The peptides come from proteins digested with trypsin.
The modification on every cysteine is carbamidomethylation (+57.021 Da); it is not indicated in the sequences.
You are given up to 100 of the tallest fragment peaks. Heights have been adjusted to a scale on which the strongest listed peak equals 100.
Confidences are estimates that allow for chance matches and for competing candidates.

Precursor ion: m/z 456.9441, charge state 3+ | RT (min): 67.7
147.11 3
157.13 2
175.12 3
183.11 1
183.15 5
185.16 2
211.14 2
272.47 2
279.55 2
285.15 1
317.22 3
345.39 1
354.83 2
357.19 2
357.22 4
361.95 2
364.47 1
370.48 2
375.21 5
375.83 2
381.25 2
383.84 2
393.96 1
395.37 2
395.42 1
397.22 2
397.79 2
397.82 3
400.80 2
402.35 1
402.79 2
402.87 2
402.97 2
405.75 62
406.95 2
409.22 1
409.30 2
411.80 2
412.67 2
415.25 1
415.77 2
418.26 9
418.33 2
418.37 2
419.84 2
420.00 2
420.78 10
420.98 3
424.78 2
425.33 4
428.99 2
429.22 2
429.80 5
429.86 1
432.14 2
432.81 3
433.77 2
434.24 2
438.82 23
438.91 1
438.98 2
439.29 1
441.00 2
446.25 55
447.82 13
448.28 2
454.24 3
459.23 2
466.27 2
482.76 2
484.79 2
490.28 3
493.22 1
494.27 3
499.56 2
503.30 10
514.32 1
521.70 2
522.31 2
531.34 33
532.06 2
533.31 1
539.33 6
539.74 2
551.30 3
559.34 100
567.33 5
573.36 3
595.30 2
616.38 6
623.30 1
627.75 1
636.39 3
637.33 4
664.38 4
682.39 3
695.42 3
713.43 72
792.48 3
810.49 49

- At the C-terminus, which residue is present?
  K = lysine.

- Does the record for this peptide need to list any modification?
  None to report.

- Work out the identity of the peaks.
  147.11 -> y1, 317.22 -> y3, 503.30 -> y4, 616.38 -> y5, 713.43 -> y6, 357.22 -> y6²⁺, 810.49 -> y7, 405.75 -> y7²⁺, 375.21 -> b3, 446.25 -> b4, 559.34 -> b5, 429.22 -> b4-NH3, 418.26 -> a4, 531.34 -> a5, 183.15 -> int(LP-CO), 211.14 -> int(LP), 357.19 -> int(LWG), 397.22 -> int(PLW), 454.24 -> int(PLWG), 494.27 -> int(PPLW), 551.30 -> int(PPLWG), 567.33 -> int(PLWGL), 664.38 -> int(PPLWGL)

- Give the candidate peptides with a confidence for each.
  RAFALPPLWGLK [99%]

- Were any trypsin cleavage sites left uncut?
  The number of missed sites is 1: after R1.